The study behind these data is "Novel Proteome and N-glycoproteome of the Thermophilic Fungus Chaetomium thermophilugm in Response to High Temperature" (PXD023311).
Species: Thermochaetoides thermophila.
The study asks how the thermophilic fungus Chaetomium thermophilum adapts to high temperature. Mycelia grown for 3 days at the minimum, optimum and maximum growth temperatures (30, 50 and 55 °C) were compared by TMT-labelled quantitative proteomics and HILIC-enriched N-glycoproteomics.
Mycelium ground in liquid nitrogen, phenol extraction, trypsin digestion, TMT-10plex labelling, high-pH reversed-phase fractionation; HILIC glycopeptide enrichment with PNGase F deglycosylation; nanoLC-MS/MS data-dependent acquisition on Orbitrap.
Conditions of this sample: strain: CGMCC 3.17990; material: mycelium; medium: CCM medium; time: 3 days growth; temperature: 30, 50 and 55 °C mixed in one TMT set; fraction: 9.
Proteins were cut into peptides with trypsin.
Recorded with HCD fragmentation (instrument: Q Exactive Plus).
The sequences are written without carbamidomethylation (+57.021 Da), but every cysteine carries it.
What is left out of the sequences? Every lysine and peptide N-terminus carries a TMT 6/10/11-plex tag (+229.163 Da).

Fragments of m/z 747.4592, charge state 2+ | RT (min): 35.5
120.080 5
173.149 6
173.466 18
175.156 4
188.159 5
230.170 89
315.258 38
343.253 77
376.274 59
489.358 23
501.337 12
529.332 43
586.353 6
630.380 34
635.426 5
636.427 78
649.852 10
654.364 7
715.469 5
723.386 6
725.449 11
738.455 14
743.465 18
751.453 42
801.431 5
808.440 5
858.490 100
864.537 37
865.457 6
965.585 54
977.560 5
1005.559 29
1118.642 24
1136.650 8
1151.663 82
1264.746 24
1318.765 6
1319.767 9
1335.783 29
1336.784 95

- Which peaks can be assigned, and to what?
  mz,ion
120.080,F immonium
230.170,tag ion
315.258,a1
343.253,b1
376.274,y1
489.358,y2
501.337,a2
529.332,b2
630.380,b3
636.427,y3
715.469,a4
725.449,b4-H2O
738.455,precursor-H2O²⁺
743.465,b4
751.453,y4
858.490,b5
864.537,y5
965.585,y6
977.560,a6
1005.559,b6
1118.642,b7
1151.663,y7

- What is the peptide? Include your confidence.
  LWTLDFLK, near certain, 99%

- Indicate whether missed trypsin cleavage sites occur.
  The peptide contains none.

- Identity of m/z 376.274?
  That's y1 at m/z 376.274, in other words the last residue (K), charge 1+.

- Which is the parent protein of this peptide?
  JmjC domain-containing protein (CTHT_0065950, G0SGD7, Chaetomium thermophilum), residues 61 to 68.

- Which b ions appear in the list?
  b1, b2, b3, b4, b5, b6 and b7.